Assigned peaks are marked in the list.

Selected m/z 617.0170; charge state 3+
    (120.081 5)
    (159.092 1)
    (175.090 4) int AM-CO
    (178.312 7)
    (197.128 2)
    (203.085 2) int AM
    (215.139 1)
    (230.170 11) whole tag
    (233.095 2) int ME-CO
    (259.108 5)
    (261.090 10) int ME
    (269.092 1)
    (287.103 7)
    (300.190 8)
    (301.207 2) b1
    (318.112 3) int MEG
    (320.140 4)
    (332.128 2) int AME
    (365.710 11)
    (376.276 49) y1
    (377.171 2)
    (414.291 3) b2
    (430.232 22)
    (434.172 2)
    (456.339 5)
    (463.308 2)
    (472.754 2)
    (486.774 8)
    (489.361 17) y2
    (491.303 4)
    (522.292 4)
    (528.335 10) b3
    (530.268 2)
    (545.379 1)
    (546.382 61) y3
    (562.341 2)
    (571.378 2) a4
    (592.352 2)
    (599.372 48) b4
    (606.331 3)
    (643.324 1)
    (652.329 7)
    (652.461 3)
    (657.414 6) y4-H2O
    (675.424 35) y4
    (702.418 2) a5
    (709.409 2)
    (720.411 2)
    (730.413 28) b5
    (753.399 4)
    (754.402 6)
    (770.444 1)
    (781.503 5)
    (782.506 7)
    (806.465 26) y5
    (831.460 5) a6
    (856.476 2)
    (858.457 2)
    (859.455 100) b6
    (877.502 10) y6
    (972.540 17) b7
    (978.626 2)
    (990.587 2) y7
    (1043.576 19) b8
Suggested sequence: [+229.1629]-AINAMELAMEGLK[+229.1629], 99%
Modified residues: a TMT 6/10/11-plex tag on the N-terminus and a TMT 6/10/11-plex tag on K13 | Elemental formula: C75[13C]8H143N17[15N]2O23S2 | Monoisotopic mass: 1848.0255 Da | Precursor mass error: +2.0 ppm | Intensity explained: 75% | Neutral mass: 1848.029 Da | Order not fixed by the main ion series: none

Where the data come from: The sample is from Arabidopsis thaliana. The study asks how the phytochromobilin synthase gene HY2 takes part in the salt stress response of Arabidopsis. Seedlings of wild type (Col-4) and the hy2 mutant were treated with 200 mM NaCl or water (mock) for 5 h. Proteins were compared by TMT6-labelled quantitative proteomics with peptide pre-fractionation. Recorded for this sample: strain: Col-4; material: seedlings; genotype: wild type; medium: half-strength Murashige and Skoog, 1% sucrose, agar; fraction: 5. Proteins were subjected to digestion with trypsin. The measurements used Orbitrap Fusion Lumos as the mass spectrometer and HCD for fragmentation.